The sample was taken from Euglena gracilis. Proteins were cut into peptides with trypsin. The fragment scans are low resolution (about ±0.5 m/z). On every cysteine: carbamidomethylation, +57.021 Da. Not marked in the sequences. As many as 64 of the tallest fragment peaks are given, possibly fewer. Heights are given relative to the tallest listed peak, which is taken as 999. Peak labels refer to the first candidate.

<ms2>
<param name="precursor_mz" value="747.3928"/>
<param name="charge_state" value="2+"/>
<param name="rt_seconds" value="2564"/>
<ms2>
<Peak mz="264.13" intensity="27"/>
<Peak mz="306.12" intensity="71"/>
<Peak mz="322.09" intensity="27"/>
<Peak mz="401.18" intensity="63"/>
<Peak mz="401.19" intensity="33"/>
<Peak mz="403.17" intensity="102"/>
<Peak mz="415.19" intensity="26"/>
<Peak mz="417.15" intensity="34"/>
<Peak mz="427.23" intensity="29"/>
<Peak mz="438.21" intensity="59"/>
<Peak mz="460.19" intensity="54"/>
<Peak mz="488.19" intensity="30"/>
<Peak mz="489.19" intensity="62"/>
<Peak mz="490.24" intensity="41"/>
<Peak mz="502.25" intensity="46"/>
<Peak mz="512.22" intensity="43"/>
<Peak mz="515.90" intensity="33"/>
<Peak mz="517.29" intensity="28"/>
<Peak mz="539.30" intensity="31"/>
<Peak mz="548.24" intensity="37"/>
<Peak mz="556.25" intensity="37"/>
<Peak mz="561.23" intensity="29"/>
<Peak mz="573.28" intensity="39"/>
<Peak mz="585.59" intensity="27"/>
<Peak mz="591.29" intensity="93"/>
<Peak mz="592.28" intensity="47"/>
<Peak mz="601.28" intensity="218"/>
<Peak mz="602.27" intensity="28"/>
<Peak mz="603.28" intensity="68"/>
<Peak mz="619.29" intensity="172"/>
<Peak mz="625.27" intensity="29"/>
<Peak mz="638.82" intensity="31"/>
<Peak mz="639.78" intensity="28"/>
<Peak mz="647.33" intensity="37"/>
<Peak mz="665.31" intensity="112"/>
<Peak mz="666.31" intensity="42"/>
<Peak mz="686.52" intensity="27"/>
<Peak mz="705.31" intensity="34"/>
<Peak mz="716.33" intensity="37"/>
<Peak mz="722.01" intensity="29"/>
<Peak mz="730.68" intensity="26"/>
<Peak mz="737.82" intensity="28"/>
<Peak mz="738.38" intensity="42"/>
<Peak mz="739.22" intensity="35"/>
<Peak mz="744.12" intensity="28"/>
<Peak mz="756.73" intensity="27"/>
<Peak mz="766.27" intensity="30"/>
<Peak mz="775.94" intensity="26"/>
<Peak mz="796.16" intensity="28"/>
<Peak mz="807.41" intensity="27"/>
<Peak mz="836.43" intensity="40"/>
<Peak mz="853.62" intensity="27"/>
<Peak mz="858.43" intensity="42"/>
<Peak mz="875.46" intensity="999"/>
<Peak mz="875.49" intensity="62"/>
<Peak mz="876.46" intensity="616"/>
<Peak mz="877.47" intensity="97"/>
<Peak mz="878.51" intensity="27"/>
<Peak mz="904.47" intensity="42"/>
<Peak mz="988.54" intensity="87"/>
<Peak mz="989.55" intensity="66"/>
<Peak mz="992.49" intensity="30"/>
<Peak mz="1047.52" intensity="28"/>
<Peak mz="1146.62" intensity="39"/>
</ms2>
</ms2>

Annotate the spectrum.
403.17: y(4); 502.25: y(5); 665.31: y(6); 875.46: y(8); 988.54: y(9); 1146.62: y(11); 619.29: b(6); 716.33: b(7); 992.49: b(9); 858.43: y(8)-17; 488.19: b(5)-18; 601.28: b(6)-18; 591.29: a(6); 666.31: y(6) M+1; 989.55: y(9) M+1

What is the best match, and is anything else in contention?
{"AEFGTLPIYVGGNR": "firm, 99%"}

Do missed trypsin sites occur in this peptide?
Missed cleavages: none.